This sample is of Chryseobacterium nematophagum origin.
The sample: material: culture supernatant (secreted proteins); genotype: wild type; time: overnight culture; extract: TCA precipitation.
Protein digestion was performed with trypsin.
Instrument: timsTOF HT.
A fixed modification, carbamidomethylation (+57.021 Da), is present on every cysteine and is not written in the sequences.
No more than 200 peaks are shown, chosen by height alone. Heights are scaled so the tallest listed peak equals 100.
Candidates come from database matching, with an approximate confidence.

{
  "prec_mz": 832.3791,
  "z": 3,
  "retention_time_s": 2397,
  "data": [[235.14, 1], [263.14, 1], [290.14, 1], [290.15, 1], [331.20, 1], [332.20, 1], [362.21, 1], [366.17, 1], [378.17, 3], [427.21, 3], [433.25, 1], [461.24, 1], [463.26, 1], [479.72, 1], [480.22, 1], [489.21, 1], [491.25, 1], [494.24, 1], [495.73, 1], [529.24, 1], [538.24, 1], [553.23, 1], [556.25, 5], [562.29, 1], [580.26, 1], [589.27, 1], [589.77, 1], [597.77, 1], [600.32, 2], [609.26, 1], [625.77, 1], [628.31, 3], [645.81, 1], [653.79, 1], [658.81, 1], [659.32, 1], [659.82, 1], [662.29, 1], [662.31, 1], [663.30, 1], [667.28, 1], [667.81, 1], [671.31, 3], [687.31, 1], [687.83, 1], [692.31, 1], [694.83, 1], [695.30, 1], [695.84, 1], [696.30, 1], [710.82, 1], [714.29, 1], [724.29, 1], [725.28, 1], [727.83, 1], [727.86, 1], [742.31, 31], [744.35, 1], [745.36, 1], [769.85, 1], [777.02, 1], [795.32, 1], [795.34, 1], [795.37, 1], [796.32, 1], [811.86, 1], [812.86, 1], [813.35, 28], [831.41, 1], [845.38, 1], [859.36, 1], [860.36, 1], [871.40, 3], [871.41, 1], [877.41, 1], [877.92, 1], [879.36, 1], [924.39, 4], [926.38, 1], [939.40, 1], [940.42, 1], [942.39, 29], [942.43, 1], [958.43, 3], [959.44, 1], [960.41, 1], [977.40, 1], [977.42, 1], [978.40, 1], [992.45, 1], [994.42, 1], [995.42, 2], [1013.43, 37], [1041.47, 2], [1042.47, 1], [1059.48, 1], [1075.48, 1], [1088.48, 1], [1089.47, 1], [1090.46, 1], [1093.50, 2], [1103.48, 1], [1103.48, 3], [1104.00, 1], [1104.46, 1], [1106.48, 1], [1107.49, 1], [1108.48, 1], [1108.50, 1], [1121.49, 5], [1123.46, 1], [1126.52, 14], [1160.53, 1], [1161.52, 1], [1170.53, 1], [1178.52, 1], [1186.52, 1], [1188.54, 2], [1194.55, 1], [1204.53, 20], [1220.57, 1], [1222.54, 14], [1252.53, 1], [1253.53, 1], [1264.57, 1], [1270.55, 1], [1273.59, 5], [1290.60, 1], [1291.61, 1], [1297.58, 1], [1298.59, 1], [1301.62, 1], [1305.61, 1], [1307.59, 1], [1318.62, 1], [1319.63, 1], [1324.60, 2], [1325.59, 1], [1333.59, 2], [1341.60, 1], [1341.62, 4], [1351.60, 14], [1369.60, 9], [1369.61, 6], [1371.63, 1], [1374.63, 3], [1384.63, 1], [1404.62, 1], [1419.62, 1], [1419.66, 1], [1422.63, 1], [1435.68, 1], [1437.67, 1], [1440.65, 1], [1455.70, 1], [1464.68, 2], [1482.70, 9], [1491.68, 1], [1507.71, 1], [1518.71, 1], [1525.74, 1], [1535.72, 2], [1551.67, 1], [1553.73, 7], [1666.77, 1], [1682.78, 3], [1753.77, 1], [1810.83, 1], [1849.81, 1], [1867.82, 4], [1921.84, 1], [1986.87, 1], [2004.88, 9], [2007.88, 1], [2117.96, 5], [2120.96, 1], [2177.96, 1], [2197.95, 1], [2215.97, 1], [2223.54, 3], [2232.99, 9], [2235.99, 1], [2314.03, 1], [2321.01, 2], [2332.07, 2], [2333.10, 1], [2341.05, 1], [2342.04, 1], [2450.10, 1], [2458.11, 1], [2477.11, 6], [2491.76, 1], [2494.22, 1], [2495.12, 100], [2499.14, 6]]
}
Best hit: YVDLHNESYTFLAEAGEEHDR [99%]
Formula: C109H155N29O39; Monoisotopic mass: 2494.1037 Da; Explained intensity: 81%; Bond coverage: 20 of 20; Measured neutral mass: 2494.115 Da; Residues whose order the peaks leave open: none
Annotated peaks:
* 290.15 = y2
* 427.21 = y3
* 556.25 = y4
* 742.31 = y6
* 813.35 = y7
* 942.39 = y8
* 1013.43 = y9
* 1126.52 = y10
* 1273.59 = y11
* 1374.63 = y12
* 1753.77 = y15
* 1867.82 = y16
* 2004.88 = y17
* 2117.96 = y18
* 1059.48 = y18++
* 2232.99 = y19
* 2332.07 = y20
* 263.14 = b2
* 378.17 = b3
* 491.25 = b4
* 628.31 = b5
* 871.40 = b7
* 958.43 = b8
* 479.72 = b8++
* 1121.49 = b9
* 1222.54 = b10
* 1369.61 = b11
* 1482.70 = b12
* 1553.73 = b13
* 1682.78 = b14
* 877.41 = b15++
* 1810.83 = b16
* 1103.48 = b19++
* 2321.01 = b20
* 667.28 = y5-H2O
* 725.28 = y6-NH3
* 795.34 = y7-H2O
* 924.39 = y8-H2O
* 995.42 = y9-H2O
* 1108.50 = y10-H2O
* 1849.81 = y16-H2O
* 1986.87 = y17-H2O
* 994.42 = y17-NH3++
* 2215.97 = y19-NH3
* 1108.48 = y19-NH3++
* 2314.03 = y20-H2O
* 940.42 = b8-H2O
* 1104.46 = b9-NH3
* 1204.53 = b10-H2O
* 1351.60 = b11-H2O
* 1464.68 = b12-H2O
* 1535.72 = b13-H2O
* 235.14 = a2
* 463.26 = a4
* 600.32 = a5
* 1093.50 = a9
* 1194.55 = a10
* 1341.62 = a11
* 1525.74 = a13
* 2495.12 = p
* 332.20 = int(FLA)
* 362.21 = int(TFL)
* 433.25 = int(TFLA)
* 461.24 = int(FLAE)
* 480.22 = int(DLHN)
* 494.24 = int(LHNE)
* 877.92 = b15++ M+1
* 959.44 = b8 M+1